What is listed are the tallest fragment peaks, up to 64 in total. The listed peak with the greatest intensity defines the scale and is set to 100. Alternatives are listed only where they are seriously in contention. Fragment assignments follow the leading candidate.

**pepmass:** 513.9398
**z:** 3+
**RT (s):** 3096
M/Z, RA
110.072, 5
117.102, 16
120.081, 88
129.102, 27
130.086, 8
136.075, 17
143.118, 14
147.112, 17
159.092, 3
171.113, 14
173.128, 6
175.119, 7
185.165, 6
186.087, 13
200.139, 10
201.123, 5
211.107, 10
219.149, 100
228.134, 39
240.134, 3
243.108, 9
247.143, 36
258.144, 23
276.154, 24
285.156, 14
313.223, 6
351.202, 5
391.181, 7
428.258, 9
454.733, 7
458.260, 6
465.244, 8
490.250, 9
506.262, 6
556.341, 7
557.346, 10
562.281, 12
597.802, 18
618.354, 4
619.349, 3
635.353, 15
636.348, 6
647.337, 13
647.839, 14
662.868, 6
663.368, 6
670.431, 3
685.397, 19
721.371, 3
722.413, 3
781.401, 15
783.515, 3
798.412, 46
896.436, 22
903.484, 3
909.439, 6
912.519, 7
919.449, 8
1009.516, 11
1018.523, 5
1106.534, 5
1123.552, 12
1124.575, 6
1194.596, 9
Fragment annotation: 147.112 y(1) +K; 276.154 y(2) +E; 391.181 y(3) +D; 490.250 y(4) +V; 781.401 y(6) +YK; 896.436 y(7) +D; 1009.516 y(8) +L; 1123.552 y(9) +N; 562.281 y(9)^2+; 1194.596 y(10) +A; 597.802 y(10)^2+; 647.337 y(11)^2+ +V; 247.143 b(2) +VF; 129.102 y(1)-H2O; 130.086 y(1)-NH3; 258.144 y(2)-H2O; 1106.534 y(9)-NH3; 219.149 a(2); 143.118 int(VA-CO); 171.113 int(VA); 186.087 int(AN); 285.156 int(VAN); 506.262 int(DYKV); 120.081 immonium F; 136.075 immonium Y; 647.839 y(11)^2+ M+1
Suggested sequence: VFVANLDYKVDEK
Assignment confidence: firm
Mods: none
Elemental formula: C71H110N16O22
Monoisotopic mass: 1538.7981 Da
Bond coverage: 10 of 12
Observed mass: 1538.798 Da
Probable second peptide in the scan: VQYGLNFGK (2+, m/z 513.27): 228.134 b(2); 351.202 y(3); 465.244 y(4); 635.353 y(6); 798.412 y(7)

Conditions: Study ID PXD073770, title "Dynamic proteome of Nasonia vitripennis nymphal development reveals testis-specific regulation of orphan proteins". The biological material was derived from Nasonia vitripennis. Peptides were generated by digestion with trypsin. Source instrument: Q Exactive HF.